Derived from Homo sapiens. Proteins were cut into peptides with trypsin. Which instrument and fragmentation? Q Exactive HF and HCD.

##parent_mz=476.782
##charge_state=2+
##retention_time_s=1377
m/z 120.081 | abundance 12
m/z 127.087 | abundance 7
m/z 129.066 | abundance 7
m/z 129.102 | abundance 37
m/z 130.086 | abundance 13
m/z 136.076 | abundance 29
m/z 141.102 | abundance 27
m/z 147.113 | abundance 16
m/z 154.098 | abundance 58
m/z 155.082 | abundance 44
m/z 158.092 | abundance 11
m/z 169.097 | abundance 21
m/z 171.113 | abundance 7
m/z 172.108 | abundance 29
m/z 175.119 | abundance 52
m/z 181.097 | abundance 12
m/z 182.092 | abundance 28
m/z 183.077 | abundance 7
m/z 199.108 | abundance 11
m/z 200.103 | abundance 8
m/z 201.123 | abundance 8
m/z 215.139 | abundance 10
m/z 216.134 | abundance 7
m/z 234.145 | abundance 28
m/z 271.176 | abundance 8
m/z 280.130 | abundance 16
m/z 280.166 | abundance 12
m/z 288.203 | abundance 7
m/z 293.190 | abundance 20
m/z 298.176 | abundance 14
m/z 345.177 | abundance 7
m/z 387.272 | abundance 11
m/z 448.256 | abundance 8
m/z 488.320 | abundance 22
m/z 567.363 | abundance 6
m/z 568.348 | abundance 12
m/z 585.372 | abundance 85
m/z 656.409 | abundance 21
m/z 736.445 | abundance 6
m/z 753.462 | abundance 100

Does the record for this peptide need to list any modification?
Nope.

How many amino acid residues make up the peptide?
Number of residues: 9.

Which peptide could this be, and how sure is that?
1) QAPAPTVIR | 0.99

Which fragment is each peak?
- y7, 753.462
- y5, 585.372
- y1, 175.119
- a2, 172.108
- b2-H2O, 182.092
- internal-AP-CO, 141.102
- y4, 488.320
- y6, 656.409
- internal-AP, 169.097
- y5 2+, 293.190
- b3-NH3, 280.130
- internal-PTV, 298.176
- y5-NH3, 568.348
- internal-PTV-H2O, 280.166
- internal-PT-H2O, 181.097
- y1-NH3, 158.092
- y3, 387.272
- internal-PT, 199.108
- b2, 200.103
- internal-TV, 201.123
- y2-NH3, 271.176
- internal-PT-CO, 171.113
- y2, 288.203
- b2-NH3, 183.077
- y5-H2O, 567.363

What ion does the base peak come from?
The identity of the m/z 753.462 peak is y7: the last 7 residues (PAPTVIR), charge 1+.